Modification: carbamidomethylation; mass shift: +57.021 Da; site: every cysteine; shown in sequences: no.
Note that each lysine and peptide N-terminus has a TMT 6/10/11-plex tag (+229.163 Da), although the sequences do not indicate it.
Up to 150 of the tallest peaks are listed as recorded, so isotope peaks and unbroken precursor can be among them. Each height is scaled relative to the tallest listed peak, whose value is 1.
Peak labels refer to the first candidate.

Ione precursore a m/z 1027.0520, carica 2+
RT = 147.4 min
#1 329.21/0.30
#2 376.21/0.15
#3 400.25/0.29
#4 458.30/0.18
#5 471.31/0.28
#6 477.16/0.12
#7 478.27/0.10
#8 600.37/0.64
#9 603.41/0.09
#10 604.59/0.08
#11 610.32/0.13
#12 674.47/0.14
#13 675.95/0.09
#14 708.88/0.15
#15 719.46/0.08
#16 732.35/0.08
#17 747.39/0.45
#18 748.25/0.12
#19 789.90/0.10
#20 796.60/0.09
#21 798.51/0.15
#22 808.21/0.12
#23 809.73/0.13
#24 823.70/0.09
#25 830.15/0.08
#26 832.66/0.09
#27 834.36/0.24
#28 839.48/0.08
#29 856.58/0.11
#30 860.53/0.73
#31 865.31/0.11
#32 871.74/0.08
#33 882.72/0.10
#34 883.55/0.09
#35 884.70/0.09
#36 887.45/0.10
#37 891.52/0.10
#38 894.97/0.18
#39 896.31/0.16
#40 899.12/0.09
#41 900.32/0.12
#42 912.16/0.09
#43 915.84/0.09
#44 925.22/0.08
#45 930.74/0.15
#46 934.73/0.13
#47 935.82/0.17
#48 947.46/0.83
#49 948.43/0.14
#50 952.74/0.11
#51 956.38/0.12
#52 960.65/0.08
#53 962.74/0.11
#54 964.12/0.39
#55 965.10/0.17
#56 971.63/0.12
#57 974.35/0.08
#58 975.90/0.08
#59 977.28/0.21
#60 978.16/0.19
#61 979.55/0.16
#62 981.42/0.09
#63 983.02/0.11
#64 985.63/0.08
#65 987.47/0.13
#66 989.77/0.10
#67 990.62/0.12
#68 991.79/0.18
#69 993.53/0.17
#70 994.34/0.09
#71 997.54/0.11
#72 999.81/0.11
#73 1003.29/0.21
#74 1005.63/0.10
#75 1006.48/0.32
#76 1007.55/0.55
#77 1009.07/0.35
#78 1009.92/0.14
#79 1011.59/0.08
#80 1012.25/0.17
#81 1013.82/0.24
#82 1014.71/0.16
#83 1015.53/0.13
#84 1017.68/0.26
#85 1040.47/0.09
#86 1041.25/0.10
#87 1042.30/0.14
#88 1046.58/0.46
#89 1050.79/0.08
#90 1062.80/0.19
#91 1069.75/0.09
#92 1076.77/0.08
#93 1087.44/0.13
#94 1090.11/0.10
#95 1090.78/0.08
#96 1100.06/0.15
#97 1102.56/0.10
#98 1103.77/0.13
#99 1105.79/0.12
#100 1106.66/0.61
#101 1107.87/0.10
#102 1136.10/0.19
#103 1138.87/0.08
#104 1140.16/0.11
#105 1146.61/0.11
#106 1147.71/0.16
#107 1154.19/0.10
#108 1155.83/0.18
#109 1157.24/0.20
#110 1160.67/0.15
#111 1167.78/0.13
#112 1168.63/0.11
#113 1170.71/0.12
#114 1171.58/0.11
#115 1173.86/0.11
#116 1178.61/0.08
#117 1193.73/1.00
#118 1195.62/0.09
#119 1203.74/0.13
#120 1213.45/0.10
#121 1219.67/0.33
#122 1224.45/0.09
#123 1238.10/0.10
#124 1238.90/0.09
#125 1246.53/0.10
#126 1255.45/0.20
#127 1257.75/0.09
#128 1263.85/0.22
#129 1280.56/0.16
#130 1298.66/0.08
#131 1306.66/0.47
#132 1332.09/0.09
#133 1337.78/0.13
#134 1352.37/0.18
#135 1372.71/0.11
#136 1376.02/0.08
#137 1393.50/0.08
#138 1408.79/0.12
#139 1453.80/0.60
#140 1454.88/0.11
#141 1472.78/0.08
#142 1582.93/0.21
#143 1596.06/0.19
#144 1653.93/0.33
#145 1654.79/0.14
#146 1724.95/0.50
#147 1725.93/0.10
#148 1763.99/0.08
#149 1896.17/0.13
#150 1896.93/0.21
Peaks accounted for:
| m/z | ion |
|---|---|
| 458.30 | y4+ |
| 674.47 | y6+ +SE |
| 834.36 | y7+ +C |
| 947.46 | y8+ +L |
| 1046.58 | y9+ +V |
| 1193.73 | y10+ +F |
| 1306.66 | y11+ +L |
| 1453.80 | y12+ +F |
| 1582.93 | y13+ +E |
| 1653.93 | y14+ +A |
| 1724.95 | y15+ +A |
| 329.21 | b1+ +V |
| 400.25 | b2+ +A |
| 471.31 | b3+ +A |
| 600.37 | b4+ +E |
| 747.39 | b5+ +F |
| 860.53 | b6+ +L |
| 1007.55 | b7+ +F |
| 1106.66 | b8+ +V |
| 1219.67 | b9+ +L |
| 1763.99 | b14-H2O+ |
| 719.46 | a5+ |
| 979.55 | a7+ |
| 748.25 | b5+ iso1 |
| 948.43 | y8+ iso1 |
| 1454.88 | y12+ iso1 |
| 1654.79 | y14+ iso1 |
| 1725.93 | y15+ iso1 |
Likeliest peptide: VAAEFLFVLCSESVPR
Estimated confidence: 0.99
Theoretical neutral mass: 2052.0917 Da; Intensity explained: 39%; Bonds covered: 11 of 15; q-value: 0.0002; Protein match: Chaperone Ric-8A (RIC8A, Q9NPQ8); Residues: 391-406; Taxon: Homo sapiens

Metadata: The sample derives from Homo sapiens. Cleavage enzyme: trypsin. Run on Orbitrap Fusion, fragmented with CID. MS2 resolution: low (0.5 m/z tolerance).